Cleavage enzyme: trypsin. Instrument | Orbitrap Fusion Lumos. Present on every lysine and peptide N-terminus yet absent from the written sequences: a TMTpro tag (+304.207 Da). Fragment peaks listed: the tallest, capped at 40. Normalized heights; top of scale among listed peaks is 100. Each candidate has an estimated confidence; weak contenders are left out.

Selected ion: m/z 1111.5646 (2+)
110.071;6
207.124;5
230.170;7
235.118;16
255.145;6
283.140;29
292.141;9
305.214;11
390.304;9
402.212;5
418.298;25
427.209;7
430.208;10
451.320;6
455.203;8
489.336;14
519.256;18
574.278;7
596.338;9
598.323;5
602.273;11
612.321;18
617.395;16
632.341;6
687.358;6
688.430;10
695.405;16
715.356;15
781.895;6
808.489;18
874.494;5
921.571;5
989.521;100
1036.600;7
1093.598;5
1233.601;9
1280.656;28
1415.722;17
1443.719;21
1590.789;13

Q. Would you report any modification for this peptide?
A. Negative.

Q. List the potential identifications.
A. {"IAQAGEDPHGYFLPGQFA": "99%"}

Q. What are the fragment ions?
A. 110.071 is imm(H), 207.124 is int(PH-CO), 235.118 is int(PH), 283.140 is int(PGQ), 292.141 is int(PHG), 305.214 is intact tag, 390.304 is a1, 418.298 is b1, 430.208 is int(PGQF), 455.203 is int(PHGY), 489.336 is b2, 519.256 is y5, 602.273 is int(PHGYF), 612.321 is b9(2+), 617.395 is b3, 632.341 is y6, 688.430 is b4, 715.356 is int(PHGYFL), 874.494 is b6, 989.521 is b7, 1233.601 is y11, 1280.656 is b10, 1415.722 is a11, 1443.719 is b11, 1590.789 is b12

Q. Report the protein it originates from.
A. Retinoic acid receptor responder protein 2 (Rarres2, Q9DD06), residues 137 to 154.

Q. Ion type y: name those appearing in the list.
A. y5, y6 and y11.